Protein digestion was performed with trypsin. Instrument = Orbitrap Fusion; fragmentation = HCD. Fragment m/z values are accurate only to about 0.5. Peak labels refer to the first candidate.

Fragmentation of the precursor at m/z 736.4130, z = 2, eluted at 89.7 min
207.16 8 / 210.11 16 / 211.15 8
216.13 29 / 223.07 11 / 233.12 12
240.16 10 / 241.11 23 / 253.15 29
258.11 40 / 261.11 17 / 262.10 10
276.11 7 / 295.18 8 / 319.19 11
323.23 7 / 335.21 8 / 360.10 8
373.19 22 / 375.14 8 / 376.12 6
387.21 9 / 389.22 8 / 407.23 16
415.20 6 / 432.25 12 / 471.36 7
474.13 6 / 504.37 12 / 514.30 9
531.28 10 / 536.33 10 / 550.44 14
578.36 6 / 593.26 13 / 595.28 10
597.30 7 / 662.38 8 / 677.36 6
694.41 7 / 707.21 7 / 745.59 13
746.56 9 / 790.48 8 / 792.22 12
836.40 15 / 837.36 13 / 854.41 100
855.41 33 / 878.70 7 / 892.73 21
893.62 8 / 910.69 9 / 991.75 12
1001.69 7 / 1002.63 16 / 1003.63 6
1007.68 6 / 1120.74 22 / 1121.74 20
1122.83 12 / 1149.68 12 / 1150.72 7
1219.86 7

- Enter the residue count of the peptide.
  13 residues.

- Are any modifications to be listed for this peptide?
  The answer is no.

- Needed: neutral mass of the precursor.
  1470.811 Da, found by subtracting 1.00728 from the m/z and multiplying the difference by 2.

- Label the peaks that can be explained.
  253.15 = y2; 504.37 = b5; 745.59 = b7; 892.73 = b8; 991.75 = b9; 1120.74 = b10; 1219.86 = b11; 387.21 = b4-H2O; 893.62 = b8 13C; 1121.74 = b10 13C

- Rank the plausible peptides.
  LPPPVLQFVEVSF, probability 99%

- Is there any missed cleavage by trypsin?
  No missed cleavages.

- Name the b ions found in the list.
  b5, b7, b8, b9, b10 and b11.

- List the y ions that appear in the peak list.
  y2.

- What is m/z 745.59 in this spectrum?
  The ion b7 accounts for m/z 745.59: the first 7 residues (LPPPVLQ), charge 1+.